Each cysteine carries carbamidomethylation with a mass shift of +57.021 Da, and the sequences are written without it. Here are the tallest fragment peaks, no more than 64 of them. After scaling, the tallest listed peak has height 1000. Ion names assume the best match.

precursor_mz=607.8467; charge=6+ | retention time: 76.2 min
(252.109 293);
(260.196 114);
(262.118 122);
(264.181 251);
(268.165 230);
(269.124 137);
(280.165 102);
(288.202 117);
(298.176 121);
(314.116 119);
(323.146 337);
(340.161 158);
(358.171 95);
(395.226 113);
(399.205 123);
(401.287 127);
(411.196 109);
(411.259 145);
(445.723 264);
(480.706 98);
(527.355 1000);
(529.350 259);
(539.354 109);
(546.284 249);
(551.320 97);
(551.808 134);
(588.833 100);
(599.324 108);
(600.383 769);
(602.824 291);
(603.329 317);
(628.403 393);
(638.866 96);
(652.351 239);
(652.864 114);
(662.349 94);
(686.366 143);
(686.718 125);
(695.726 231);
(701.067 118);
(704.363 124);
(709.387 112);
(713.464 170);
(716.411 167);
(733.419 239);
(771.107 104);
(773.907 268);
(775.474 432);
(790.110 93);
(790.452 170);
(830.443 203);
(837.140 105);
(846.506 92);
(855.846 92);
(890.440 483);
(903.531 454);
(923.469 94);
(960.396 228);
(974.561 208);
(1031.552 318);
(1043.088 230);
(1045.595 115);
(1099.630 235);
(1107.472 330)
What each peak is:
y5	527.355
y9	903.531
y7	775.474
y6	628.403
b3	323.146
b11^2 iso1	603.329
b2	252.109
b11^2	602.824
b14^2	773.907
y5^2	264.181
b10^2	546.284
b20^3	733.419
b12^2	652.351
b20^2	1099.630
b19^3	695.726
b19^2	1043.088
PAV internal	268.165
y10	974.561
b15^2	830.443
PSIL internal	411.259
PSI internal	298.176
y11	1045.595
y2	260.196
b13^2	709.387
b21^3	771.107
PSI-H2O internal	280.165
b8	923.469
b22^3	790.110
y8	846.506
Peptide: NHAPIKDFPAIVNEIKPSILIGASAAAGAFTPAVLK, confident
Modified residues: none
Elemental formula: C169H273N43O46
Monoisotopic mass: 3641.0345 Da
Precursor mass error: +0.6 ppm
Bond coverage: 21 of 35
Protein match: Malic enzyme (PSYICH_LOCUS2611, A0A9P0CCI7)
Position in protein: 394-429
Species: Psylliodes chrysocephalus
Precursor neutral mass: 3641.037 Da

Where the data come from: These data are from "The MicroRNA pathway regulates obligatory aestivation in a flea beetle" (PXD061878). Species: Psylliodes chrysocephalus. Proteins were digested with trypsin. The peptide ions were fragmented by HCD; the mass spectrometer was Q Exactive.